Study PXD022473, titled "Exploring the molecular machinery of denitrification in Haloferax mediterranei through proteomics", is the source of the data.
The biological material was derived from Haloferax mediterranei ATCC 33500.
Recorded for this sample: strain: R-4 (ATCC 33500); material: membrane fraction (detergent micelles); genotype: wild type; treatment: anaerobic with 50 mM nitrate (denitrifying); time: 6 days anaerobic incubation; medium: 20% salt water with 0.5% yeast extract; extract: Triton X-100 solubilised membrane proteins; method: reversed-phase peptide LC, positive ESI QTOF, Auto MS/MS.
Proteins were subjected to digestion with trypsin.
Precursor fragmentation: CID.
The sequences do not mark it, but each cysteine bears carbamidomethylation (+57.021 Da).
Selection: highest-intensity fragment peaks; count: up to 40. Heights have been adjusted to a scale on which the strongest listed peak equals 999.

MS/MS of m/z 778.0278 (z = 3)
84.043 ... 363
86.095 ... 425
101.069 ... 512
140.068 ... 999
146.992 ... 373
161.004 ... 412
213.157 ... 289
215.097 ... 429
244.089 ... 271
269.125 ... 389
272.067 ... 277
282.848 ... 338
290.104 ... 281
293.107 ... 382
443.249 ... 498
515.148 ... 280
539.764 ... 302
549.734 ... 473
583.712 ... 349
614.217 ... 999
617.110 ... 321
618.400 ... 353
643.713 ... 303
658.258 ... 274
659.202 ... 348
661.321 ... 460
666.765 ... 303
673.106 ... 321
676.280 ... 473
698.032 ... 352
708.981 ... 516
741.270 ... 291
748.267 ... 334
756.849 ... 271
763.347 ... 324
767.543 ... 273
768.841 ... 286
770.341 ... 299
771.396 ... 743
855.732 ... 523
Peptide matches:
- QCENVCPNDTIQIVQDDKR [weak]
Neutral mass: 2331.062 Da
Fragment annotation:
- 86.095: Imm-L/I
- 272.067: b2-17
- 515.148: b4-17
- 614.217: b5-17
- 661.321: y5
- 771.396: y13(2+)